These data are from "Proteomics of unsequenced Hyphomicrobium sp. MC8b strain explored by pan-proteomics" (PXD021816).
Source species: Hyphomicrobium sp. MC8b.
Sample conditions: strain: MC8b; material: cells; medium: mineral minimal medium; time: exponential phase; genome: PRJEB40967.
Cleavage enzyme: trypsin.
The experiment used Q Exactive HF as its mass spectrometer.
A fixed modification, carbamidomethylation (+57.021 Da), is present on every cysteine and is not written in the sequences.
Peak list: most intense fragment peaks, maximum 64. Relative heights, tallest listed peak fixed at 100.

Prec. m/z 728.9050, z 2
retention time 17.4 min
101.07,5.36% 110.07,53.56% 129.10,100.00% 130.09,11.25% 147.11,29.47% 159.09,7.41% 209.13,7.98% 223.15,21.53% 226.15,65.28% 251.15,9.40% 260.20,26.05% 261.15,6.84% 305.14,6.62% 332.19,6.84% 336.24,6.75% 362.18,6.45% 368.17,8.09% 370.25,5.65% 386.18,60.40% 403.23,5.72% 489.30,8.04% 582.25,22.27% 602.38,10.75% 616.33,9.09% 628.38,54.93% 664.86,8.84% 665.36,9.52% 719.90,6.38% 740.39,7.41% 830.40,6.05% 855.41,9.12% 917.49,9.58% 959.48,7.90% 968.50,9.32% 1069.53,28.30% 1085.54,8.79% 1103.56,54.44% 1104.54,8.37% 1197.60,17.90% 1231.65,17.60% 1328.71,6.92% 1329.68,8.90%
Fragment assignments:
Q immonium	101.07
y1-H2O	129.10
y1-NH3	130.09
y1	147.11
b2-NH3	209.13
b2	226.15
y2	260.20
b3-H2O	336.24
b7-NH3^2	362.18
y3-H2O	370.25
y4	489.30
y5	602.38
y11^2	616.33
y12^2	664.86
y12^2 13C	665.36
parent-H2O^2	719.90
b7	740.39
b8	855.41
y8	917.49
b9	968.50
y10-H2O	1085.54
y10	1103.56
b11	1197.60
y11	1231.65
y12	1328.71
Best candidate: KPKGEAEDLTQIK [99%]
Modified residues: none | Chemical formula: C63H109N17O22 | Theoretical neutral mass: 1455.7933 Da | Intensity explained: 59% | Observed mass: 1455.795 Da | Order not fixed by the main ion series: G4-E5, A6-E7, T10-Q11